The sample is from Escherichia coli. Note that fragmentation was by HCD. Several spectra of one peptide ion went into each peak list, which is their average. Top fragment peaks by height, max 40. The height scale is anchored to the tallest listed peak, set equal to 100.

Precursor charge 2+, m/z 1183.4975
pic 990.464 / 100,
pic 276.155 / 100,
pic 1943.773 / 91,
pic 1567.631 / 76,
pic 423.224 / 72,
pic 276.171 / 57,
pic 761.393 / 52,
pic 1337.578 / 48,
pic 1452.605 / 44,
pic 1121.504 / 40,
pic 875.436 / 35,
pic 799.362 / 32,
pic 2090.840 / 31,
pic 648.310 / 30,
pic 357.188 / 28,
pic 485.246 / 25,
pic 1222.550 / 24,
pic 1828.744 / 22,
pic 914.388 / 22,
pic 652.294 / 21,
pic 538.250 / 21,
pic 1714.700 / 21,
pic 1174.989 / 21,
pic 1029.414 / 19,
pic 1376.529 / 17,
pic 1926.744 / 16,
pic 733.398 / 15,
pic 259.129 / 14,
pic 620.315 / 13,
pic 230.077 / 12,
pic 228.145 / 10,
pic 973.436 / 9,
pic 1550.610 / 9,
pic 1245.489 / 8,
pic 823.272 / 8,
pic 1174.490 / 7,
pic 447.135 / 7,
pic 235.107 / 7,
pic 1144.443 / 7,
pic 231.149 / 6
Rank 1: RAEQYLNDMTDDDFNDFKE (prob. 0.99)
Formula: C100H144N26O39S | Theoretical neutral mass: 2364.9805 Da | Share of listed intensity explained: 98% | Bonds covered: 16 of 18 | Protein match: Antitoxin YafN (yafN, Q47156) | Protein positions: 79-97 | Protein's organism: Escherichia coli | Order taken from the database: R1-A2, K18-E19
Fragment annotation: b2 228.145 | int. ND 230.077 | y2-NH3 259.129 | y2 276.155 | int. FK 276.171 | b3 357.188 | y3 423.224 | int. TDDD 447.135 | b4 485.246 | y4 538.250 | a5 620.315 | b5 648.310 | y5 652.294 | a6 733.398 | b6 761.393 | y6 799.362 | b7 875.436 | y7 914.388 | b8-NH3 973.436 | b8 990.464 | y8 1029.414 | b9 1121.504 | y9 1144.443 | p-H2O++ 1174.490 | p-NH3++ 1174.989 | b10 1222.550 | y10 1245.489 | b11 1337.578 | y11 1376.529 | b12 1452.605 | b13-NH3 1550.610 | b13 1567.631 | b14 1714.700 | b15 1828.744 | b16-NH3 1926.744 | b16 1943.773 | b17 2090.840